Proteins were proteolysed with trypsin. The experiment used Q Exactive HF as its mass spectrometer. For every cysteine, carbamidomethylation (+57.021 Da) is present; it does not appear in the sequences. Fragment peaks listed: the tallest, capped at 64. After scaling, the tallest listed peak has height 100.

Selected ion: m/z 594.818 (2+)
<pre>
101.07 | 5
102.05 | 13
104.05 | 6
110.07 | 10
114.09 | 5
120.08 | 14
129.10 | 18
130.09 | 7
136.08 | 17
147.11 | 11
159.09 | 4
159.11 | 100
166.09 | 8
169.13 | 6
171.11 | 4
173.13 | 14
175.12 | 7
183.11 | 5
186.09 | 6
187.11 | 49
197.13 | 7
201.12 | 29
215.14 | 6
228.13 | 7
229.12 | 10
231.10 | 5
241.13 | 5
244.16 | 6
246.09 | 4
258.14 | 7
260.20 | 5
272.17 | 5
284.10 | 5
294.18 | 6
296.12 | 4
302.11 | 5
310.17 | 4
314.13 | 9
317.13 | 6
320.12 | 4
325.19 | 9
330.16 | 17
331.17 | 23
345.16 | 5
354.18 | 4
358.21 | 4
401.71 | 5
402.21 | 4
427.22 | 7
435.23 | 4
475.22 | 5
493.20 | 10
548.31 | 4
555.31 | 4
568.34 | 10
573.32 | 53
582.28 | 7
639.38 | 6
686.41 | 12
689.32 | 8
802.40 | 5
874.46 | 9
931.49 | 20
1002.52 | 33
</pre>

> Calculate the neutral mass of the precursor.
Applying (m/z − 1.00728) × 2 yields 1187.621 Da.

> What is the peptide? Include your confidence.
1. SVAGGMLPSELK | 99%

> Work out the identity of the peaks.
Imm-E (102.05); Imm-M (104.05); y1-H2O (129.10); y1-NH3 (130.09); y1 (147.11); a2 (159.11); int. VA (171.11); int. AGG (186.09); b2 (187.11); int. VAG (228.13); int. GGM (246.09); b3 (258.14); y2 (260.20); int. PSE-H2O (296.12); int. PSE (314.13); int. AGGM (317.13); int. SEL (330.16); b5-H2O (354.18); int. LPSE (427.22); y5-H2O (555.31); y5 (573.32); y6 (686.41); y8 (874.46); y9 (931.49); y10 (1002.52)